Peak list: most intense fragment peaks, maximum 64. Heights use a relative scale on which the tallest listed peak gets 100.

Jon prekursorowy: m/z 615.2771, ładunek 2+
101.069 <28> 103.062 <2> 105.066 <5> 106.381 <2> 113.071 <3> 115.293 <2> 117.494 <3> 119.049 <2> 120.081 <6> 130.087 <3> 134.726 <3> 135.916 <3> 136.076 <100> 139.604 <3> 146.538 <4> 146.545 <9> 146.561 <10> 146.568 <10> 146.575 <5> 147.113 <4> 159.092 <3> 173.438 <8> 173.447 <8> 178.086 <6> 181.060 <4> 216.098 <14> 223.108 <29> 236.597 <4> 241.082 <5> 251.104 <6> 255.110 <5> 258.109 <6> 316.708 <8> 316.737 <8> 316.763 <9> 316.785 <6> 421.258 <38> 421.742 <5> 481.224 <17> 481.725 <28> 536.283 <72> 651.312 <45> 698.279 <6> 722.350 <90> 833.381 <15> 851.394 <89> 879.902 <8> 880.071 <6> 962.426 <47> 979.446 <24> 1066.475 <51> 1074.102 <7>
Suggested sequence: YSQEADDRVF
Match probability: 99%
Mods: none; Theoretical neutral mass: 1228.5360 Da; Matched intensity: 74%; Cleavages seen: 7 of 9; Source protein: Alkyldihydroxyacetonephosphate synthase, peroxisomal (AGPS, O00116); Protein positions: 175-184; Organism: Homo sapiens; Neutral mass: 1228.540 Da; Residues the ladder does not order: R8-F10
Ion assignments:
- immonium F, 120.08
- immonium Y, 136.08
- internal SQ, 216.10
- a2, 223.11
- b2, 251.10
- internal QE, 258.11
- y3, 421.26
- y8-H2O++, 481.22
- y4, 536.28
- y5, 651.31
- y6, 722.35
- y7-H2O, 833.38
- y7, 851.39
- y8-NH3, 962.43
- y8, 979.45
- y9, 1066.48

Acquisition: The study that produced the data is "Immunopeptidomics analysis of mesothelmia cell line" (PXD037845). Biological source: Homo sapiens. The spectra come from peptides that were not subjected to protease digestion. Instrument | Orbitrap Fusion.